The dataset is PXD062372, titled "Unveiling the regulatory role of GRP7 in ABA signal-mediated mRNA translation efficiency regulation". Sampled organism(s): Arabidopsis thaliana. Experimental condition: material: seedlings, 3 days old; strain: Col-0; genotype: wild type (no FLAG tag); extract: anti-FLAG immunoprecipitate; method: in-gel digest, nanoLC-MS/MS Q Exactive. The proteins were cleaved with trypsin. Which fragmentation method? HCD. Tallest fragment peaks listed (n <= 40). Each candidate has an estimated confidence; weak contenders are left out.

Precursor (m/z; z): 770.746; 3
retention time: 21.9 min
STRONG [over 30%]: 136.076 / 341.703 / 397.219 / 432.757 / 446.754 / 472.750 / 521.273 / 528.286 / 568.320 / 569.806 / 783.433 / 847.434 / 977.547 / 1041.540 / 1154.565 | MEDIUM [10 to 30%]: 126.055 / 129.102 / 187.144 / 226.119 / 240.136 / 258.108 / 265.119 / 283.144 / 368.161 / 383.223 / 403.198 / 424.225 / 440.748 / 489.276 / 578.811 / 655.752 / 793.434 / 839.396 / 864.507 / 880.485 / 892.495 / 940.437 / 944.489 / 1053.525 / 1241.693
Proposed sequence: GRPK[+58.0055]APQVYTIPPPKEQM[+15.9949]AK, 35% / anything else, 65%
Precursor neutral mass: 2309.216 Da
Ions assigned:
ion	m/z
y_1-H2O	129.102
imm Y	136.076
internal PQ	226.119
internal EQ	258.108
internal YT	265.119
b_7 2+	397.219
y_7 2+	424.225
y_8-CH4SO 2+	440.748
b_8 2+	446.754
y_8 2+	472.750
y_9-CH4SO 2+	489.276
y_9 2+	521.273
b_9 2+	528.286
b_5	568.320
b_10-H2O 2+	569.806
b_10 2+	578.811
y_7-CH4SO	783.433
b_7	793.434
y_7	847.434
a_8	864.507
y_8-CH4SO	880.485
b_8	892.495
y_8	944.489
y_9-CH4SO	977.547
y_9	1041.540